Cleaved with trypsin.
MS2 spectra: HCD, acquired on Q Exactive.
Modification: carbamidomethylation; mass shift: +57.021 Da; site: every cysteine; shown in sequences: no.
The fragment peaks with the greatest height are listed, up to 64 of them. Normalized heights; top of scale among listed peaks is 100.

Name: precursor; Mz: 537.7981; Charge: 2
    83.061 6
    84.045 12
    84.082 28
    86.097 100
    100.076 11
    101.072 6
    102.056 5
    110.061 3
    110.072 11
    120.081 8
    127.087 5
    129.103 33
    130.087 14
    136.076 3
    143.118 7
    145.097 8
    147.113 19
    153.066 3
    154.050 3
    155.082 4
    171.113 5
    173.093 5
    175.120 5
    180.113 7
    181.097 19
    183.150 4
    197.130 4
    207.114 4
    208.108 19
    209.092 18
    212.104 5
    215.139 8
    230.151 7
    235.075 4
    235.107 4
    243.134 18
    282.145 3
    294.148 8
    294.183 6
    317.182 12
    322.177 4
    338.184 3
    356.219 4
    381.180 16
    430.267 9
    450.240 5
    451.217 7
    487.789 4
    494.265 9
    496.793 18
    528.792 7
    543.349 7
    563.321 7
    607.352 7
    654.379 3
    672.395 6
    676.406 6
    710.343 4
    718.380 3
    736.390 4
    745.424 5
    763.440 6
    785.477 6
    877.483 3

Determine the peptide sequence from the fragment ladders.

Precursor m/z 537.7981 at 2+ works out to 1073.582 Da neutral mass.

y ions: C-terminus first, starting mass water plus a proton (19.018):
y1 147.113: +128.095 = K
y2 294.148: +147.035 = M(+15.99)
y3 381.180: +87.032 = S
y4 494.265: +113.085 = L/I
y5 607.352: +113.087 = L/I
y6 736.390: +129.038 = E
The gap from the last y ion to the whole peptide (MH+) is 338.20, which corresponds to a gap (residues unknown)

Combined: <338.20>ELLSM(+15.99)K. These steps give only the mass of each gap. L = Leu or Ile.

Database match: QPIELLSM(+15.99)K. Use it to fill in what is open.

QPI weighs 338.195, for the gap of 338.20.
Its calculated mass is 1073.579 Da, and the precursor gives 1073.582.

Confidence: 99%
Annotated peaks: 84.045 -> imm(E-H2O), 84.082 -> imm(K-NH3), 86.097 -> imm(L/I), 101.072 -> a1, 102.056 -> imm(E), 129.103 -> y1-H2O, 130.087 -> y1-NH3, 147.113 -> y1, 208.108 -> b2-H2O, 209.092 -> b2-NH3, 215.139 -> IE-CO internal, 230.151 -> y2-CH4SO, 235.075 -> SM(+15.99) internal, 243.134 -> IE internal, 294.148 -> y2, 317.182 -> y3-CH4SO, 322.177 -> b3-NH3, 356.219 -> IEL internal, 381.180 -> y3, 430.267 -> y4-CH4SO, 450.240 -> b4-H2O, 451.217 -> b4-NH3, 494.265 -> y4, 528.792 -> precursor-H2O++, 543.349 -> y5-CH4SO, 563.321 -> b5-H2O, 607.352 -> y5, 672.395 -> y6-CH4SO, 676.406 -> b6-H2O, 718.380 -> y6-H2O, 736.390 -> y6, 763.440 -> b7-H2O, 785.477 -> y7-CH4SO